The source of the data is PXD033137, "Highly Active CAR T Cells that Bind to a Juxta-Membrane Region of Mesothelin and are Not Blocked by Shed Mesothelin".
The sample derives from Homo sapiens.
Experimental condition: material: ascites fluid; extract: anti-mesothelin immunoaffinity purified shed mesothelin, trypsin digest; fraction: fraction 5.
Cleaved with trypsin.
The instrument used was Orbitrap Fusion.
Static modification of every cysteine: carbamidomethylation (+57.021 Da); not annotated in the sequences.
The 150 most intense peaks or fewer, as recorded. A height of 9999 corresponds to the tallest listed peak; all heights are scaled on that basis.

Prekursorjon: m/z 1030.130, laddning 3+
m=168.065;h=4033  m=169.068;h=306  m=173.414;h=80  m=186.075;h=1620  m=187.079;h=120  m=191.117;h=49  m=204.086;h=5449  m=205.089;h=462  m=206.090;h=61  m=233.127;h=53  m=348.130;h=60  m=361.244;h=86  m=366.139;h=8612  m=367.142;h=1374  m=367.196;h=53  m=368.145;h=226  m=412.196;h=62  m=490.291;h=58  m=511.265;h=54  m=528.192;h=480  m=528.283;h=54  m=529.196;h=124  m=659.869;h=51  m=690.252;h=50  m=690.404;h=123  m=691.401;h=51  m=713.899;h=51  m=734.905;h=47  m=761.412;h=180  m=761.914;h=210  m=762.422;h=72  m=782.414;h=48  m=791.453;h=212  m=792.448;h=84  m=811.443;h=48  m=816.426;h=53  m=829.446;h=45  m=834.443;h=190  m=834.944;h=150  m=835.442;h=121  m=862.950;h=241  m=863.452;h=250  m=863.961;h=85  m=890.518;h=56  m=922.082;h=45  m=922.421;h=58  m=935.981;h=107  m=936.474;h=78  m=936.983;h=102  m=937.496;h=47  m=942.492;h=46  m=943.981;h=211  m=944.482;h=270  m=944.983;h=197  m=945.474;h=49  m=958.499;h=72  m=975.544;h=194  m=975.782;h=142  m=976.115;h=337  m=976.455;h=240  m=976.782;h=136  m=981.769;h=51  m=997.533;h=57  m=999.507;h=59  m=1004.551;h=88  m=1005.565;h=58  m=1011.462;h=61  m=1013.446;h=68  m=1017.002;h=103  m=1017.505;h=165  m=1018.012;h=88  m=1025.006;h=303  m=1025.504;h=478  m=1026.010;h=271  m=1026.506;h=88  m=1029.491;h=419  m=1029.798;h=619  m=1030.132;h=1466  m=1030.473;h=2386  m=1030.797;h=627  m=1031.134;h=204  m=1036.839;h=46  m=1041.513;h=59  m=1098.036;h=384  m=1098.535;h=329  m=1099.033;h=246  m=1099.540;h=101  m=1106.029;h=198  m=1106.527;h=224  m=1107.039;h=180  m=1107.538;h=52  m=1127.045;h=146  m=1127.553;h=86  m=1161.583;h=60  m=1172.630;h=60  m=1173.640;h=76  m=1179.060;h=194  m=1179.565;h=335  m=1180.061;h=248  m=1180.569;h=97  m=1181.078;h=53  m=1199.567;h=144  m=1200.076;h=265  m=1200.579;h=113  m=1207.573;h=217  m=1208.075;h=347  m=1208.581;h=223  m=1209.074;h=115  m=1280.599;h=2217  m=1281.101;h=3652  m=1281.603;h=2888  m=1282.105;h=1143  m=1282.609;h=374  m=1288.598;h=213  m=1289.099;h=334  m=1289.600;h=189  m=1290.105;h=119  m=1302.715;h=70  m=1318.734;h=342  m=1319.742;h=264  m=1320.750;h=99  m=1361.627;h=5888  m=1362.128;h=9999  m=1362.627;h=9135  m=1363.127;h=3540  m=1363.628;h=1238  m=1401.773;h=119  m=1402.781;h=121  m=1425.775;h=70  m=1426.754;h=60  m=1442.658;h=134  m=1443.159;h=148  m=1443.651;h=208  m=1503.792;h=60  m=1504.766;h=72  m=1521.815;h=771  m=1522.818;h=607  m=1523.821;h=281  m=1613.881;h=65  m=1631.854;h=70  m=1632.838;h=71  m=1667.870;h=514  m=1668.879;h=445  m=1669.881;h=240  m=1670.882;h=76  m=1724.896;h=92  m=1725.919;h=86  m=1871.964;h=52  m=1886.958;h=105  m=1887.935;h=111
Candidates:
#1 KWN(+1768.64)VTSLETLK via the M+1 peak - 0.90
Calculated mass: 3086.3688 Da | Intensity explained: 41% | Bond coverage: 3 of 10 | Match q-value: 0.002 | Source protein: Mesothelin (MSLN, Q13421) | Precursor neutral mass: 3087.368 Da (M+1 peak) | Order not fixed by the main ion series: K1-W2, N3-V4, S6-K11
Ion assignments: 690.40 y6+, 791.45 y7+, 1004.55 y9+, 168.07 oxonium HexNAc-2H2O, 186.08 oxonium HexNAc-H2O, 204.09 oxonium HexNAc, 366.14 oxonium HexHexNAc, 528.19 oxonium Hex2HexNAc, 761.41 Y1++, 834.44 Y1+Fuc++, 862.95 Y2++, 935.98 Y2+Fuc++, 943.98 Y3++, 1025.01 Y4++, 1106.03 Y5++, 1318.73 Y0+, 1521.82 Y1+, 1667.87 Y1+Fuc+, 1724.90 Y2+, 1886.96 Y3+, 1029.80 parent+++, 169.07 oxonium HexNAc-2H2O isotope, 187.08 oxonium HexNAc-H2O isotope, 205.09 oxonium HexNAc isotope, 206.09 oxonium HexNAc 2nd isotope, 367.14 oxonium HexHexNAc isotope, 368.15 oxonium HexHexNAc 2nd isotope, 529.20 oxonium Hex2HexNAc isotope, 761.91 Y1++ isotope, 762.42 Y1++ 2nd isotope, 834.94 Y1+Fuc++ isotope, 835.44 Y1+Fuc++ 2nd isotope, 863.45 Y2++ isotope, 863.96 Y2++ 2nd isotope, 944.48 Y3++ isotope, 944.98 Y3++ 2nd isotope, 1025.50 Y4++ isotope, 1026.01 Y4++ 2nd isotope, 1026.51 Y4++ 3rd isotope, 1030.13 parent+++ isotope, 1030.47 parent+++ 2nd isotope, 1106.53 Y5++ isotope, 1319.74 Y0+ isotope, 1320.75 Y0+ 2nd isotope, 1522.82 Y1+ isotope, 1523.82 Y1+ 2nd isotope, 1668.88 Y1+Fuc+ isotope, 1669.88 Y1+Fuc+ 2nd isotope, 1670.88 Y1+Fuc+ 3rd isotope